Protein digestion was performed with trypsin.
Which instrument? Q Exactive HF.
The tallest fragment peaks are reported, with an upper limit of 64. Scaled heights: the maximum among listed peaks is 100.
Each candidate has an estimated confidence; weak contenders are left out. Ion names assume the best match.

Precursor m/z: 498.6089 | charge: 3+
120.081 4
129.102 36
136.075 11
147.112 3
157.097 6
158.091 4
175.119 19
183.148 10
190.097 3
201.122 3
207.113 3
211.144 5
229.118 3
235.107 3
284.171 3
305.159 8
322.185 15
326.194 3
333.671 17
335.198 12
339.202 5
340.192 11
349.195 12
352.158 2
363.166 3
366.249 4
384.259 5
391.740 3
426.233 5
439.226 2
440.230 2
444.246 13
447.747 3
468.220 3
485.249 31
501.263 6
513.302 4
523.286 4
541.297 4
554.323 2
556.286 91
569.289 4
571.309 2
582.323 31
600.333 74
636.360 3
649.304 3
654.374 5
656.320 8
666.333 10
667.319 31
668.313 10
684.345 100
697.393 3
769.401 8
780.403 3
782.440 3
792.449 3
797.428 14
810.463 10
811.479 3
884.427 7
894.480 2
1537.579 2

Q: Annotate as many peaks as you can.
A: y1 at 175.119; y2 at 322.185; y3 at 485.249; y4 at 556.286; y5 at 684.345; y6 at 797.428; y7 at 894.480; y7(2+) at 447.747; b2 at 157.097; b4 at 384.259; b6 at 600.333; b7(2+) at 349.195; b8 at 810.463; y1-NH3 at 158.091; y2-NH3 at 305.159; y3-NH3 at 468.220; y5-NH3 at 667.319; y6-NH3 at 780.403; y7-NH3(2+) at 439.226; b4-H2O at 366.249; b6-H2O at 582.323; b7-H2O(2+) at 340.192; a2 at 129.102; int(PL-CO) at 183.148; int(AY-CO) at 207.113; int(PL) at 211.144; int(AY) at 235.107; int(PLQ) at 339.202; int(QAY) at 363.166; int(KVDT) at 444.246; imm(F) at 120.081; imm(Y) at 136.075

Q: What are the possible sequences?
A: GVKVDTPLQAYFR
Estimated confidence: confident, 99%

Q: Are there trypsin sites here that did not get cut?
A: 1, after K3.

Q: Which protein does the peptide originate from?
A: FeS cluster formation protein (BATR1942_14250, A0ABM5M0W1), residues 191 to 203.

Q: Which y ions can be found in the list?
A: y1, y2, y3, y4, y5, y6 and y7.

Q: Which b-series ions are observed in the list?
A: b2, b4, b6, b7 and b8.